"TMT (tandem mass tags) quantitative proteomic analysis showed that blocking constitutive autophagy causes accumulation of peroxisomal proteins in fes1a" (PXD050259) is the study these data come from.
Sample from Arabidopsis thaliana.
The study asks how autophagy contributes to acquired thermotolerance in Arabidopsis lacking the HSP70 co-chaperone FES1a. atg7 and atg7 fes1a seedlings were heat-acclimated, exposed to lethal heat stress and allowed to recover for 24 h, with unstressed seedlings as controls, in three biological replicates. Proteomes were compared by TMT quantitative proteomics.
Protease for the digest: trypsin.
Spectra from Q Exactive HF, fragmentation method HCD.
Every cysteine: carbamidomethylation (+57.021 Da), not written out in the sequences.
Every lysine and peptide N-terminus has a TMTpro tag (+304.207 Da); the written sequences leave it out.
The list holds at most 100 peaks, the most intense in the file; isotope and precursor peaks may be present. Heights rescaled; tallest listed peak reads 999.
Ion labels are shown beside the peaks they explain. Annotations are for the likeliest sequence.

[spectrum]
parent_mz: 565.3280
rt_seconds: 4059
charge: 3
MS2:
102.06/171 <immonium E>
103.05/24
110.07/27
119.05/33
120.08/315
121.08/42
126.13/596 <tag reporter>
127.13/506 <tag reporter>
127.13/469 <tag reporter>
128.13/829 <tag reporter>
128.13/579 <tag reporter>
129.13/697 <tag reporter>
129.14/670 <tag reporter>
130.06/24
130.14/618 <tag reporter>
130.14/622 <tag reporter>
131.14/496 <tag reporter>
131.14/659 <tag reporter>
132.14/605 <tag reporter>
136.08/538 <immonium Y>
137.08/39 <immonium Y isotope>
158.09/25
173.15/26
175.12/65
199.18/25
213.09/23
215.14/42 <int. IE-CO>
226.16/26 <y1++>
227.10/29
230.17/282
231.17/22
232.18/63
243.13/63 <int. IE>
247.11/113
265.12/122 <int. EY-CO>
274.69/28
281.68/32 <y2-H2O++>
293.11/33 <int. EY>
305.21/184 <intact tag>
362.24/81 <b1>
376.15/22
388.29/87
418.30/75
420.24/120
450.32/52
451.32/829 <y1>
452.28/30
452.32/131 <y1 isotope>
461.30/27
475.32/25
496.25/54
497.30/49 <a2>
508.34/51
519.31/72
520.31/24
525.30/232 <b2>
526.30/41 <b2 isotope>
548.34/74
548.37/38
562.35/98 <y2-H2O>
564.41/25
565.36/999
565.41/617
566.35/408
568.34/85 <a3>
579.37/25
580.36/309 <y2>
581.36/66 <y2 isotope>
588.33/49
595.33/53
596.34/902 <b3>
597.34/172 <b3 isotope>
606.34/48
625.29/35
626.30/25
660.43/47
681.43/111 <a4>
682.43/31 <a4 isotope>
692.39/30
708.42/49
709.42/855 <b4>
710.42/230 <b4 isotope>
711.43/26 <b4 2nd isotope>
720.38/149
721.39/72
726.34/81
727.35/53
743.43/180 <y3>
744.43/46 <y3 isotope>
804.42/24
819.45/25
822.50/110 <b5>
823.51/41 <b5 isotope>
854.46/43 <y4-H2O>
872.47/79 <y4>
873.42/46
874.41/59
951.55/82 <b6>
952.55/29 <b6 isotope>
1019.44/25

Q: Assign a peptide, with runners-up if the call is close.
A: GYALIEYEK (firm)
Probable second peptide in the scan: DVSNVFTESSFR, charge 3, m/z 564.63; its peaks: y1 (175.12), y4 (496.25), b2 (519.31), b3 (606.34), y5 (625.29), b4 (720.38), y6 (726.34), b5 (819.45), y7 (873.42)